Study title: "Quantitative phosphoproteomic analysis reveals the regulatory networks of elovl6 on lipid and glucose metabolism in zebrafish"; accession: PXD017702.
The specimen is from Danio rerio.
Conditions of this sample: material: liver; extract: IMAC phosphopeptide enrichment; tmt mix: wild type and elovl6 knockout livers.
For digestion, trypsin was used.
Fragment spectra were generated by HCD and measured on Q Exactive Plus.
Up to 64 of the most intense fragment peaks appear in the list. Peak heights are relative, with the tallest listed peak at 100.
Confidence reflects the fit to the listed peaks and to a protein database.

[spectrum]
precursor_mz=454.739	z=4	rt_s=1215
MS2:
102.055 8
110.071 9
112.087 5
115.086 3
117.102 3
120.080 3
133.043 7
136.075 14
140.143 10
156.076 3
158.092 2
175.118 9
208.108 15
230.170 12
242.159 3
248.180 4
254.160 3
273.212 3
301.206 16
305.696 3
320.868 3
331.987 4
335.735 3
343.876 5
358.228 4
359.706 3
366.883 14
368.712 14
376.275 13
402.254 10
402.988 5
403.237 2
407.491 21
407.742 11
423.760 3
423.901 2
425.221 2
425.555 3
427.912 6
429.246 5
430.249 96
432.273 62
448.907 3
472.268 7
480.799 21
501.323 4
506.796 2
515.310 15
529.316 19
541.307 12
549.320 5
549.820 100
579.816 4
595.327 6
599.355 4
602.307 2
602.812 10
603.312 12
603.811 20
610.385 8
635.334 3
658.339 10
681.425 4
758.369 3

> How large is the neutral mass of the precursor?
1814.927 Da. Working: subtract the proton mass 1.00728 from the m/z, then multiply by 4.

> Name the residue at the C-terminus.
Lysine (K).

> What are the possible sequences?
1. (+229.16)-AEVC(+57.02)S(+79.97)PPRPHK(+229.16) | 99%

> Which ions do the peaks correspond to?
376.275 [y(1)+] | 610.385 [y(3)+] | 305.696 [y(3)++] | 432.273 [y(5)++] | 480.799 [y(6)++] | 320.868 [y(6)+++] | 758.369 [y(10)++] | 301.206 [b(1)+] | 430.249 [b(2)+] | 529.316 [b(3)+] | 423.760 [y(5)-NH3++] | 515.310 [y(7)-H3PO4++] | 595.327 [y(8)-H3PO4++] | 603.312 [b(9)-H3PO4++] | 273.212 [a(1)+] | 402.254 [a(2)+] | 501.323 [a(3)+] | 254.160 [int PR] | 102.055 [E immonium] | 110.071 [H immonium] | 112.087 [R-NH3 immonium] | 133.043 [C(cam) immonium] | 230.170 [whole tag]

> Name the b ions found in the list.
b1, b2 and b3.

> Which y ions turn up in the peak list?
y1, y3, y5, y6 and y10.

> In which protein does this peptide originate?
BCL-6 corepressor isoform X1 (bcor, F1RCL8), residues 873 to 883.

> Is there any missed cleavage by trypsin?
No site was missed.